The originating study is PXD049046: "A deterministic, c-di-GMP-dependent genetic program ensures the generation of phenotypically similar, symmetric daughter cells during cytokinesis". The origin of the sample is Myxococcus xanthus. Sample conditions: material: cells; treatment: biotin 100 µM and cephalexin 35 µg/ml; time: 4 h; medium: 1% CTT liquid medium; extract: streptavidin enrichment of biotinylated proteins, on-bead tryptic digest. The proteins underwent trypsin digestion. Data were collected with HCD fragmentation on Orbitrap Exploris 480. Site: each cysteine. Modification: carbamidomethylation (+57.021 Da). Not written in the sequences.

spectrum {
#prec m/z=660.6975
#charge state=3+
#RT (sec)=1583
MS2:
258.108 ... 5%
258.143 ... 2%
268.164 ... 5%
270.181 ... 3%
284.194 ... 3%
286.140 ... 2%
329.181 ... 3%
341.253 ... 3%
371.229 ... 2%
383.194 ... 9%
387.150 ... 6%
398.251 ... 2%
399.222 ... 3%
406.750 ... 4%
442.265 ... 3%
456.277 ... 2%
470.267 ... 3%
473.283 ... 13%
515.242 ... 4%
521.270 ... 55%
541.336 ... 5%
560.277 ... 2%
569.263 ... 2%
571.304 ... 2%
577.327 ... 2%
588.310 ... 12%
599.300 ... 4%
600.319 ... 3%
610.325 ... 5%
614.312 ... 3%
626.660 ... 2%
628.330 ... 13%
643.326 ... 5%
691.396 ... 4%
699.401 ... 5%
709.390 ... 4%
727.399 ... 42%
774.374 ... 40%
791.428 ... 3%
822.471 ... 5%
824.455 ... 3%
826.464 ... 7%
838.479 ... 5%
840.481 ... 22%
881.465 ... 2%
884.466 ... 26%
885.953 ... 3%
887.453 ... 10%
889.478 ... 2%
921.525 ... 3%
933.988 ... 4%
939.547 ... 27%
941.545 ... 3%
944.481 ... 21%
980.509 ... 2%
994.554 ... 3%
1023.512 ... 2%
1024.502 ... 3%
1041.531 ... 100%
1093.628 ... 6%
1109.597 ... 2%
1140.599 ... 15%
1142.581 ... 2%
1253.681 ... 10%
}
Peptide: LVGEAEKLVPGIDADNLAR
Probability correct: 99%
Chemical formula: C86H146N24O29
Calculated monoisotopic mass: 1979.0688 Da
Precursor mass error: +1.0 ppm
Intensity explained: 84%
Bonds covered: 14 of 18
Taxon: Myxococcus xanthus
Ion assignments: {"GEA internal": 258.11, "EK internal": 258.14, "PGI internal": 268.16, "b3": 270.18, "VGE internal": 286.14, "AEK internal": 329.18, "KLV internal": 341.25, "a4": 371.23, "PGID internal": 383.19, "GEAE internal": 387.15, "b4": 399.22, "a5": 442.27, "b5": 470.27, "y4": 473.28, "y10++": 521.27, "a6": 571.30, "y5": 588.31, "b6": 599.30, "y13++": 691.40, "a7": 699.40, "b7-H2O": 709.39, "b7": 727.40, "y7": 774.37, "y15++": 791.43, "b8-H2O": 822.47, "b8": 840.48, "y17++": 884.47, "y8": 887.45, "y18++": 933.99, "b9": 939.55, "y9": 944.48, "y10-H2O": 1023.51, "y10-NH3": 1024.50, "y10": 1041.53, "b11": 1093.63, "y11": 1140.60, "y12": 1253.68}